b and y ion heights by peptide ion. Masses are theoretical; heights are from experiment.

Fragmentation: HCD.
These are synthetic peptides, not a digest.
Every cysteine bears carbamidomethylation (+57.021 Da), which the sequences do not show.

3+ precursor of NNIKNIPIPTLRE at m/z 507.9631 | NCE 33
m/z 907.536 I 10 b8
m/z 825.483 I 40 y7
m/z 794.452 I 10 b7
m/z 728.430 I 20 y6
m/z 697.399 I 250 b6
m/z 615.346 I 999 y5
m/z 584.315 I 100 b5
m/z 518.293 I 110 y4
m/z 470.272 I 20 b4
m/z 417.246 I 50 y3
m/z 397.730 I 50 b7^2
m/z 349.203 I 20 b6^2
m/z 342.177 I 70 b3
m/z 308.177 I 280 y5^2
m/z 229.093 I 100 b2
m/z 148.060 I 10 y1

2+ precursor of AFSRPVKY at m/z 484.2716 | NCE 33
m/z 896.499 I 190 y7
m/z 786.462 I 609 b7
m/z 749.430 I 999 y6
m/z 662.398 I 50 y5
m/z 658.367 I 669 b6
m/z 559.299 I 60 b5
m/z 506.297 I 70 y4
m/z 462.246 I 310 b4
m/z 448.753 I 190 y7^2
m/z 393.735 I 30 b7^2
m/z 375.219 I 30 y6^2
m/z 310.176 I 290 y2
m/z 306.145 I 20 b3
m/z 280.153 I 30 b5^2
m/z 219.113 I 210 b2
m/z 182.081 I 629 y1

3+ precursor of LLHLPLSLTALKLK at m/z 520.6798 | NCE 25
m/z 1083.714 I 180 y10
m/z 887.571 I 170 b8
m/z 873.577 I 190 y8
m/z 786.545 I 140 y7
m/z 774.487 I 470 b7
m/z 707.463 I 40 b13^2
m/z 687.455 I 150 b6
m/z 673.461 I 999 y6
m/z 667.432 I 799 y12^2
m/z 598.902 I 360 y11^2
m/z 574.371 I 110 b5
m/z 572.413 I 749 y5
m/z 542.360 I 390 y10^2
m/z 501.376 I 390 y4
m/z 494.813 I 180 b9^2
m/z 477.318 I 320 b4
m/z 444.289 I 130 b8^2
m/z 437.292 I 200 y8^2
m/z 393.776 I 220 y7^2
m/z 388.292 I 150 y3
m/z 387.747 I 170 b7^2
m/z 364.234 I 340 b3
m/z 344.231 I 40 b6^2
m/z 337.234 I 430 y6^2
m/z 287.689 I 40 b5^2
m/z 286.710 I 130 y5^2
m/z 260.197 I 80 y2
m/z 227.175 I 220 b2
m/z 147.113 I 170 y1